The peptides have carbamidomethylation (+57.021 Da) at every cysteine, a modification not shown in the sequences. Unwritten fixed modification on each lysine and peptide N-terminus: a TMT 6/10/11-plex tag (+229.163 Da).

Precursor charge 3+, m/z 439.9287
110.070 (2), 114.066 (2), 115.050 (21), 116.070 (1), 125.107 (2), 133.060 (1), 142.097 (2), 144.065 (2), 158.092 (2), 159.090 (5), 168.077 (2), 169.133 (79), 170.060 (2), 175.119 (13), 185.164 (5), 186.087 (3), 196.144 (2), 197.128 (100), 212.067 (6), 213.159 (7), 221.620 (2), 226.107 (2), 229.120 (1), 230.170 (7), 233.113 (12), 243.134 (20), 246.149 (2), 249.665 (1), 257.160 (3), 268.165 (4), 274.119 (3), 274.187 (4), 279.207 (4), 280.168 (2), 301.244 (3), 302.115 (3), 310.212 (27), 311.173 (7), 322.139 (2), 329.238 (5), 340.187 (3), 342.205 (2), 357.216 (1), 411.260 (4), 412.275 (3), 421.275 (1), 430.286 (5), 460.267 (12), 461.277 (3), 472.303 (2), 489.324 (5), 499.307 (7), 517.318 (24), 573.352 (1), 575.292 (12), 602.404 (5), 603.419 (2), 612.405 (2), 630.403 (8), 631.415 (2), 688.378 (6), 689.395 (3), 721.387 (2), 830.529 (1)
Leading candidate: VTSILDWVR
P(correct): 0.99
Could also be: none
Formula: C58[13C]4H101N14[15N]O16 | Theoretical neutral mass: 1316.7655 Da | Intensity explained: 27% | Cleavages seen: 8 of 8 | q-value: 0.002
Fragment matches:
110.070 2 unassigned
114.066 2 unassigned
115.050 21 unassigned
116.070 1 unassigned
125.107 2 unassigned
133.060 1 unassigned
142.097 2 unassigned
144.065 2 unassigned
158.092 2 y1-NH3
159.090 5 imm(W)
168.077 2 unassigned
169.133 79 unassigned
170.060 2 unassigned
175.119 13 y1
185.164 5 unassigned
186.087 3 unassigned
196.144 2 unassigned
197.128 100 unassigned
212.067 6 unassigned
213.159 7 unassigned
221.620 2 unassigned
226.107 2 unassigned
229.120 1 unassigned
230.170 7 cleaved tag
233.113 12 unassigned
243.134 20 unassigned
246.149 2 unassigned
249.665 1 unassigned
257.160 3 y2-NH3
268.165 4 unassigned
274.119 3 unassigned
274.187 4 y2
279.207 4 unassigned
280.168 2 unassigned
301.244 3 a1
302.115 3 unassigned
310.212 27 unassigned
311.173 7 unassigned
322.139 2 unassigned
329.238 5 b1
340.187 3 unassigned
342.205 2 internal-ILD
357.216 1 unassigned
411.260 4 unassigned
412.275 3 b2-H2O
421.275 1 unassigned
430.286 5 b2
460.267 12 y3
461.277 3 unassigned
472.303 2 unassigned
489.324 5 a3
499.307 7 b3-H2O
517.318 24 b3
573.352 1 unassigned
575.292 12 y4
602.404 5 a4
603.419 2 unassigned
612.405 2 unassigned
630.403 8 b4
631.415 2 unassigned
688.378 6 y5
689.395 3 unassigned
721.387 2 unassigned
830.529 1 unassigned

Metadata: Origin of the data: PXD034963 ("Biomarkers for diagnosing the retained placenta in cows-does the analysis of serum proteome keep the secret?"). Origin (species): Bos taurus. The sample: material: serum; time: 12-24 h after calving; mixed groups: retained placenta and physiologic puerperium samples plus pooled internal standard. For digestion, trypsin was used. The experiment used Q Exactive as its mass spectrometer.